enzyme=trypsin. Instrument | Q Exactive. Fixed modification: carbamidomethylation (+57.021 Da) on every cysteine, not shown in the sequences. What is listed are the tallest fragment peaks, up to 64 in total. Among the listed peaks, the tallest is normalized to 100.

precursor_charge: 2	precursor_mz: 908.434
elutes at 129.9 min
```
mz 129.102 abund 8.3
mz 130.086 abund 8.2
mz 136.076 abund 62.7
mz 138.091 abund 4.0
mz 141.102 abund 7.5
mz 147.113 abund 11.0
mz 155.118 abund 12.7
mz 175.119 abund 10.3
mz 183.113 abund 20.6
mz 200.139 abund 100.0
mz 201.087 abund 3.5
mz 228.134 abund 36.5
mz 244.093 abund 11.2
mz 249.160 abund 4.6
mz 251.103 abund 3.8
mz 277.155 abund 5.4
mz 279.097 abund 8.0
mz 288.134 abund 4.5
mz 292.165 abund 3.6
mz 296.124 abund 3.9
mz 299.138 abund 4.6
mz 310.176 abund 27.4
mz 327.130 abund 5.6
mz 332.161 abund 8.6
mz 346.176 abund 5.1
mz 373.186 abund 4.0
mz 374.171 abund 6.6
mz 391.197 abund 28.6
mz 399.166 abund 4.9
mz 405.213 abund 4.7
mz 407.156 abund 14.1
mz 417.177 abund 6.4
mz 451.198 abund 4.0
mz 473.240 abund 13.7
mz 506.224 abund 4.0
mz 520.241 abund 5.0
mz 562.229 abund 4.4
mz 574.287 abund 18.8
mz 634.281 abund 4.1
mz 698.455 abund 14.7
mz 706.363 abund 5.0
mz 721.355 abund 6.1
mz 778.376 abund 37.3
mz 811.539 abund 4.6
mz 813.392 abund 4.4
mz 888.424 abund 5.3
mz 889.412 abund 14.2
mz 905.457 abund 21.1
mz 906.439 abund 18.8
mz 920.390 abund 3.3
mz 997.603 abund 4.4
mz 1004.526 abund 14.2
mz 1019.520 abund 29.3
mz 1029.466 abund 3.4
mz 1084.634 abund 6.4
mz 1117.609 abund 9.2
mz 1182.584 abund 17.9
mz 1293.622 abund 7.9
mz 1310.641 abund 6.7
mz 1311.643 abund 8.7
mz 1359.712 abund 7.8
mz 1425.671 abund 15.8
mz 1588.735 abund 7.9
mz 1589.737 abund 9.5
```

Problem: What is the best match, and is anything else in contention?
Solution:
#1 NLYDQYLQGFTYYK (prob. 0.99)

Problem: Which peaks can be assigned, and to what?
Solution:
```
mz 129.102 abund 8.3 [y1-18]
mz 130.086 abund 8.2 [y1-17]
mz 136.076 abund 62.7 [imm. Y]
mz 138.091 abund 4.0 [?]
mz 141.102 abund 7.5 [?]
mz 147.113 abund 11.0 [y1]
mz 155.118 abund 12.7 [?]
mz 175.119 abund 10.3 [?]
mz 183.113 abund 20.6 [?]
mz 200.139 abund 100.0 [a2]
mz 201.087 abund 3.5 [?]
mz 228.134 abund 36.5 [b2]
mz 244.093 abund 11.2 [internal DQ]
mz 249.160 abund 4.6 [internal LY-28]
mz 251.103 abund 3.8 [internal YD-28]
mz 277.155 abund 5.4 [internal LY]
mz 279.097 abund 8.0 [internal YD]
mz 288.134 abund 4.5 [?]
mz 292.165 abund 3.6 [y2-18]
mz 296.124 abund 3.9 [?]
mz 299.138 abund 4.6 [?]
mz 310.176 abund 27.4 [y2]
mz 327.130 abund 5.6 [?]
mz 332.161 abund 8.6 [?]
mz 346.176 abund 5.1 [?]
mz 373.186 abund 4.0 [b3-18]
mz 374.171 abund 6.6 [b3-17]
mz 391.197 abund 28.6 [b3]
mz 399.166 abund 4.9 [?]
mz 405.213 abund 4.7 [internal QYL]
mz 407.156 abund 14.1 [internal YDQ]
mz 417.177 abund 6.4 [?]
mz 451.198 abund 4.0 [?]
mz 473.240 abund 13.7 [y3]
mz 506.224 abund 4.0 [b4]
mz 520.241 abund 5.0 [internal LYDQ]
mz 562.229 abund 4.4 [?]
mz 574.287 abund 18.8 [y4]
mz 634.281 abund 4.1 [b5]
mz 698.455 abund 14.7 [?]
mz 706.363 abund 5.0 [?]
mz 721.355 abund 6.1 [y5]
mz 778.376 abund 37.3 [y6]
mz 811.539 abund 4.6 [?]
mz 813.392 abund 4.4 [?]
mz 888.424 abund 5.3 [y7-18]
mz 889.412 abund 14.2 [y7-17]
mz 905.457 abund 21.1 [?]
mz 906.439 abund 18.8 [y7]
mz 920.390 abund 3.3 [?]
mz 997.603 abund 4.4 [?]
mz 1004.526 abund 14.2 [?]
mz 1019.520 abund 29.3 [y8]
mz 1029.466 abund 3.4 [?]
mz 1084.634 abund 6.4 [?]
mz 1117.609 abund 9.2 [?]
mz 1182.584 abund 17.9 [y9]
mz 1293.622 abund 7.9 [y10-17]
mz 1310.641 abund 6.7 [y10]
mz 1311.643 abund 8.7 [y10 iso1]
mz 1359.712 abund 7.8 [?]
mz 1425.671 abund 15.8 [y11]
mz 1588.735 abund 7.9 [y12]
mz 1589.737 abund 9.5 [y12 iso1]
```

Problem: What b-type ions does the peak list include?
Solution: b2, b3, b4 and b5.